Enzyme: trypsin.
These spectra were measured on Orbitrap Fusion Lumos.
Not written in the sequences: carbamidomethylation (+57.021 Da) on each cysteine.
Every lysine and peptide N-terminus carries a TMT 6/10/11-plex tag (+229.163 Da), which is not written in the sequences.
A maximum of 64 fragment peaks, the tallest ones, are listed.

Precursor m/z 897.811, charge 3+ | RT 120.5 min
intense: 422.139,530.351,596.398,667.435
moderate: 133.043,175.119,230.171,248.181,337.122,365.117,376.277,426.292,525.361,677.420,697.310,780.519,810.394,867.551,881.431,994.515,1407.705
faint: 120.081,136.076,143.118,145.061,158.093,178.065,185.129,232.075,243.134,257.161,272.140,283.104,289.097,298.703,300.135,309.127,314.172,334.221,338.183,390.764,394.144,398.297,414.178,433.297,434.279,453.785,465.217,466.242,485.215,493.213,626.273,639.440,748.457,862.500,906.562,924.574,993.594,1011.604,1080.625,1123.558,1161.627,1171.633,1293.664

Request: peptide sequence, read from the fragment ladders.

A neutral mass of 2690.411 Da follows from the precursor at m/z 897.811 with charge 3+.

The y-ion series, read from the C-terminus, with a start of 19.018 (water plus a proton):
y1 175.119: +156.101 = R
y2 338.183: +163.064 = Y
y3 466.242: +128.059 = Q
y4 626.273: +160.031 = C(+57.02)
y5 697.310: +71.037 = A
y6 810.394: +113.084 = L/I
y7 881.431: +71.037 = A
y8 994.515: +113.084 = L/I
y9 1123.558: +129.043 = E
y11 1293.664: +170.106 = a mass that would fit A + V, or G + L/I
y? 1407.705: +114.041 = tentatively N, or G + G
Interval from the last y ion to the full peptide (MH+): 1283.71 = an unread stretch

The b series is read from the N-terminus and starts from a proton (1.007):
b2 426.292: +425.285 = a mass that would fit P + V, after taking off the terminal +229.16
b3 525.361: +99.069 = V
b4 596.398: +71.037 = A
b5 667.435: +71.037 = A
b6 780.519: +113.084 = L/I
b7 867.551: +87.032 = S
b8 924.574: +57.023 = G
b9 1011.604: +87.030 = S
b10 1171.633: +160.029 = C(+57.02)

From b 1171.633, y 1407.705 and the neutral mass: 113.09 = L/I

Combined: <gap 425.285>VAALSGSCL<gap 114.041><gap 170.106>ELALACQYR. These steps give only the mass of each gap. Mass does not tell L from I, so L stands for either.

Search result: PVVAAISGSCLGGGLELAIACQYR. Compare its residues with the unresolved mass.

425.285 = (+229.16)-PV (calculated 425.284)
114.041 = GG (calculated 114.043)
170.106 = GL (calculated 170.106)
Whole peptide: calculated 2690.409 Da, measured 2690.411.

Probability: 0.99
Marked peaks:
- y1+, 175.119
- y2+, 338.183
- y3+, 466.242
- y4+, 626.273
- y5+, 697.310
- y6+, 810.394
- y7+, 881.431
- y8+, 994.515
- y9+, 1123.558
- y11+, 1293.664
- y13+, 1407.705
- b2+, 426.292
- b3+, 525.361
- b4+, 596.398
- b5+, 667.435
- b6+, 780.519
- b7+, 867.551
- b8+, 924.574
- b9+, 1011.604
- b10+, 1171.633
- y1-NH3+, 158.093
- b8-H2O+, 906.562
- b9-H2O+, 993.594
- a2+, 398.297
- a5+, 639.440
- SG internal, 145.061
- AI internal, 185.129
- AC internal, 232.075
- LE internal, 243.134
- CQ internal, 289.097
- ELA internal, 314.172
- immonium C(cam), 133.043
- immonium Y, 136.076
- intact tag, 230.171